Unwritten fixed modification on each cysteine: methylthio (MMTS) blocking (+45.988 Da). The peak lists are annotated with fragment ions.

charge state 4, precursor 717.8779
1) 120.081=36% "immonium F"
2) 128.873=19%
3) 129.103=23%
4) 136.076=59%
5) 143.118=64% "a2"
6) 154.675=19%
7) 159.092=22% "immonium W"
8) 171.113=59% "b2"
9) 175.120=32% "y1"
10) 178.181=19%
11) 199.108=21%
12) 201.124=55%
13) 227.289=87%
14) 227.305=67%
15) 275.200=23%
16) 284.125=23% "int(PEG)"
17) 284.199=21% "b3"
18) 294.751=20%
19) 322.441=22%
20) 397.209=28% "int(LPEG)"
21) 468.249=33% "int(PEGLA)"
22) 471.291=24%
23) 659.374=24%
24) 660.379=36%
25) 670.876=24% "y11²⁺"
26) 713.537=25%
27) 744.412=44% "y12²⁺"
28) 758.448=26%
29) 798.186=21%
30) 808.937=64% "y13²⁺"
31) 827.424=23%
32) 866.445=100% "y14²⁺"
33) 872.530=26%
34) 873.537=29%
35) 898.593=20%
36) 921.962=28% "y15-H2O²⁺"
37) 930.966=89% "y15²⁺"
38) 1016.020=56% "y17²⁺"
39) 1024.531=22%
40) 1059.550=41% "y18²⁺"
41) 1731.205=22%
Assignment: AVLPEGLASGIEDEFNESWRPALLVR
Assignment confidence: 90%
Modified residues: none; Molecular formula: C129H202N34O40; Monoisotopic mass: 2867.4818 Da; Cleavages seen: 10 of 25; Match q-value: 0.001; Order not shown by the fragments: A1-V2, P4-A8, G10-I11, N16-V25

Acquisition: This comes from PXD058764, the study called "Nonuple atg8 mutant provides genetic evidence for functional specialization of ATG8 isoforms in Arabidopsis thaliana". Sampled organism(s): Arabidopsis thaliana. Experimental condition: strain: Col-0; material: seedlings, 7-day-old; extract: streptavidin pull-down of biotinylated proteins, on-bead trypsin digest. The sample was digested using trypsin. Acquired on Orbitrap Exploris 480 with HCD.